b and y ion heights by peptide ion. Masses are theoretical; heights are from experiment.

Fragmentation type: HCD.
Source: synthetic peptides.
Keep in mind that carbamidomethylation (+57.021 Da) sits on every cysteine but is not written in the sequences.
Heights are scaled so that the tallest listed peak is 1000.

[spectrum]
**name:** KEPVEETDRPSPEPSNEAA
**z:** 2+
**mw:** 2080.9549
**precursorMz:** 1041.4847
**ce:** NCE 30
# Ion m/z  Relative intensity  ion
258.145  195  b2
454.266  140  b4
583.309  93  b5
588.262  796  y6
814.358  192  y8
896.921  163  b16 2+
912.916  1000  y17 2+
928.426  155  b8
961.442  472  b17 2+
977.437  84  y18 2+
996.961  484  b18 2+
998.443  199  y10
1084.527  180  b9
1154.544  241  y11
1268.612  69  b11
1370.618  78  y13
1494.707  101  b13
1499.661  84  y14

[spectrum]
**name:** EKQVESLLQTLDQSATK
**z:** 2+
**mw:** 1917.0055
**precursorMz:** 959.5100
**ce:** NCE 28
# Ion m/z  Relative intensity  ion
147.113  125  y1
248.160  302  y2
258.145  340  b2
319.198  178  y3
386.203  836  b3
406.230  314  y4
485.272  362  b4
534.288  592  y5
614.314  295  b5
649.315  507  y6
701.346  93  b6
762.399  357  y7
800.415  25  b14 2+
814.430  266  b7
830.941  68  y15 2+
863.447  863  y8
894.989  139  y16 2+
927.515  354  b8
991.505  792  y9
1055.573  155  b9
1104.589  1000  y10
1156.621  87  b10
1217.674  390  y11
1269.705  54  b11
1304.706  920  y12
1384.732  157  b12
1433.748  893  y13
1512.790  39  b13
1532.817  552  y14
1599.822  34  b14
1660.875  197  y15

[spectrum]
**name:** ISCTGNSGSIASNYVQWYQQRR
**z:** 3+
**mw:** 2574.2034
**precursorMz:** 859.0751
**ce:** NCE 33
# Ion m/z  Relative intensity  ion
175.119  443  y1
201.123  308  b2
764.376  162  y11 2+
799.895  472  y12 2+
856.437  251  y13 2+
899.953  344  y14 2+
928.464  626  y15 2+
971.980  793  y16 2+
1029.001  371  y17 2+
1057.512  1000  y18 2+
1108.036  906  y19 2+
1188.051  226  y20 2+
1231.567  240  y21 2+

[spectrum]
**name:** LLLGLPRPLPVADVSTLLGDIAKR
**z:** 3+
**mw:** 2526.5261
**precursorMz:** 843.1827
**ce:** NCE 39
# Ion m/z  Relative intensity  ion
175.119  701  y1
227.175  762  b2
303.214  69  y2
340.259  63  b3
374.251  194  y3
386.737  65  y7 2+
397.281  300  b4
487.331  968  b9 2+
487.335  968  y4
510.365  72  b5
602.362  127  y5
659.383  1000  y6
678.424  66  b13 2+
763.519  77  b7
772.468  875  y7
860.572  36  b8
885.552  382  y8
973.656  309  b9
986.599  354  y9
1009.591  210  y19 2+
1073.631  721  y10
1094.644  238  y21 2+
1151.186  308  y22 2+
1169.777  111  b11
1172.700  129  y11
1207.728  59  y23 2+
1240.814  45  b12
1287.727  118  y12
1355.841  746  b13
1358.764  113  y13
1554.885  37  y15
1765.022  31  y17

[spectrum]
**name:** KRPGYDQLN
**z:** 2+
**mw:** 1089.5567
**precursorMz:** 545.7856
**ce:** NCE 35
# Ion m/z  Relative intensity  ion
133.061  956  y1
246.145  249  y2
285.203  401  b2
301.674  14  b5 2+
359.188  256  b6 2+
374.203  15  y3
423.217  411  b7 2+
439.278  19  b4
479.759  195  b8 2+
602.341  134  b5
717.368  950  b6
806.368  124  y7
845.426  1000  b7
958.510  183  b8
962.469  38  y8

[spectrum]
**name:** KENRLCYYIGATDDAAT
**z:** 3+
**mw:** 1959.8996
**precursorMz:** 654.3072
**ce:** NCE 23
# Ion m/z  Relative intensity  ion
120.066  599  y1
191.103  235  y2
258.145  6  b2
262.140  7  y3
377.167  4  y4
401.205  10  b6 2+
482.737  35  b7 2+
528.289  5  b4
564.269  150  b8 2+
620.811  313  b9 2+
649.322  115  b10 2+
684.840  319  b11 2+
721.300  6  y8
735.364  128  b12 2+
792.877  95  b13 2+
850.391  784  b14 2+
885.909  1000  b15 2+
921.428  649  b16 2+
964.467  9  b7
1127.530  17  b8
1240.614  9  b9

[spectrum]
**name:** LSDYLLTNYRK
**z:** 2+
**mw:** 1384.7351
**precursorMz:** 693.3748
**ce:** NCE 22
# Ion m/z  Relative intensity  ion
147.113  115  y1
201.123  116  b2
303.214  98  y2
316.150  294  b3
454.272  30  y7 2+
466.277  91  y3
479.214  433  b4
535.803  482  y8 2+
580.320  229  y4
592.298  449  b5
593.317  520  y9 2+
620.322  101  b10 2+
636.833  516  y10 2+
681.368  901  y5
705.382  236  b6
794.452  1000  y6
806.429  48  b7
907.536  437  y7
1070.599  139  y8
1185.626  129  y9
1239.637  95  b10
1272.658  82  y10

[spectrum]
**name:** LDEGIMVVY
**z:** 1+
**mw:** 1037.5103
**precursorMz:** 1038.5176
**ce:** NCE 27
# Ion m/z  Relative intensity  ion
182.081  21  y1
229.118  136  b2
281.150  289  y2
358.161  113  b3
380.218  17  y3
415.182  1000  b4
511.258  121  y4
528.266  567  b5
659.307  762  b6
758.375  833  b7
810.407  14  y7
857.444  222  b8

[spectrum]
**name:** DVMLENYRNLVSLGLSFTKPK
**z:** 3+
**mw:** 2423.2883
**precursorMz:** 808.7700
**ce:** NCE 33
# Ion m/z  Relative intensity  ion
147.113  111  y1
215.103  1000  b2
244.166  448  y2
346.143  722  b3
372.261  152  y3
439.261  107  y8 2+
459.227  180  b4
473.308  181  y4
495.803  65  y9 2+
539.319  165  y10 2+
568.264  173  b9 2+
588.270  71  b5
620.377  231  y5
624.806  387  b10 2+
674.340  83  b11 2+
707.409  661  y6
717.856  96  b12 2+
780.467  62  y14 2+
820.493  208  y7
861.999  184  y15 2+
877.514  916  y8
919.020  291  y16 2+
976.501  86  b17 2+
983.541  626  y17 2+
990.598  206  y9
1021.477  115  b8
1040.083  750  y18 2+
1077.630  879  y10
1105.604  526  y19 2+
1135.520  429  b9
1176.699  144  y11
1248.604  341  b10
1347.673  179  b11
1434.705  164  b12

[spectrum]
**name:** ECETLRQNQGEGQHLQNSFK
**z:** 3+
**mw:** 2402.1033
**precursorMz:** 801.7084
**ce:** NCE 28
# Ion m/z  Relative intensity  ion
147.113  612  y1
290.081  474  b2
294.181  344  y2
381.213  218  y3
419.123  145  b3
437.233  770  y7 2+
459.211  48  b7 2+
495.256  380  y4
501.262  80  y8 2+
516.232  55  b8 2+
529.773  879  y9 2+
580.262  155  b9 2+
594.294  83  y10 2+
608.772  143  b10 2+
622.805  476  y11 2+
623.315  820  y5
673.294  143  b11 2+
686.834  156  y12 2+
701.804  62  b12 2+
736.399  767  y6
743.855  69  y13 2+
765.834  137  b13 2+
789.356  194  b6
807.885  69  y14 2+
834.363  729  b14 2+
873.458  824  y7
885.935  343  y15 2+
890.905  483  b15 2+
917.415  134  b7
942.477  223  y16 2+
954.935  473  b16 2+
993.001  593  y17 2+
1011.956  274  b17 2+
1031.458  157  b8
1055.472  336  b18 2+
1057.522  1000  y18 2+
1058.538  896  y9
1129.006  434  b19 2+
1159.516  238  b9
1187.580  58  y10
1216.537  66  b10
1244.602  359  y11
1345.580  290  b11
1530.660  146  b13

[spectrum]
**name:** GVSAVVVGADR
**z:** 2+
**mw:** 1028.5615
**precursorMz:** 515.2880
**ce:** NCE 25
# Ion m/z  Relative intensity  ion
157.097  188  b2
175.119  38  y1
244.129  103  b3
290.146  25  y2
308.674  9  y6 2+
315.166  254  b4
358.208  41  y7 2+
361.183  78  y3
393.727  7  y8 2+
414.235  313  b5
418.204  605  y4
437.243  38  y9 2+
513.303  213  b6
517.273  636  y5
612.372  73  b7
616.341  1000  y6
669.393  11  b8
715.410  418  y7
740.430  3  b9
786.447  140  y8
855.457  11  b10
873.479  344  y9

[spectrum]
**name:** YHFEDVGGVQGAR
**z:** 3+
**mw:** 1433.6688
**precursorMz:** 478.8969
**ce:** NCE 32
# Ion m/z  Relative intensity  ion
152.092  6  y3 2+
175.119  128  y1
216.122  52  y4 2+
246.156  41  y2
265.656  45  y5 2+
289.124  5  b4 2+
294.167  7  y6 2+
301.130  309  b2
303.178  483  y3
322.677  9  y7 2+
346.637  23  b5 2+
396.172  14  b6 2+
424.682  19  b7 2+
431.236  1000  y4
448.198  120  b3
453.193  16  b8 2+
530.305  108  y5
577.241  69  b4
587.326  211  y6
644.347  428  y7
692.267  410  b5
743.416  5  y8
791.336  79  b6
848.357  35  b7
858.443  5  y9
905.379  290  b8
987.485  2  y10
1004.447  25  b9

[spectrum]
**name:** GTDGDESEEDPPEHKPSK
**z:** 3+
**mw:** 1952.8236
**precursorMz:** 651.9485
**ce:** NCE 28
# Ion m/z  Relative intensity  ion
147.113  21  y1
159.076  194  b2
274.103  28  b3
331.198  56  y3
411.727  40  y7 2+
459.293  36  y4
460.253  1000  y8 2+
517.767  32  y9 2+
582.288  39  y10 2+
646.810  43  y11 2+
690.326  192  y12 2+
754.847  199  y13 2+
812.360  108  y14 2+
822.447  43  y7
840.871  302  y15 2+
898.384  636  y16 2+
919.500  332  y8
1035.339  91  b10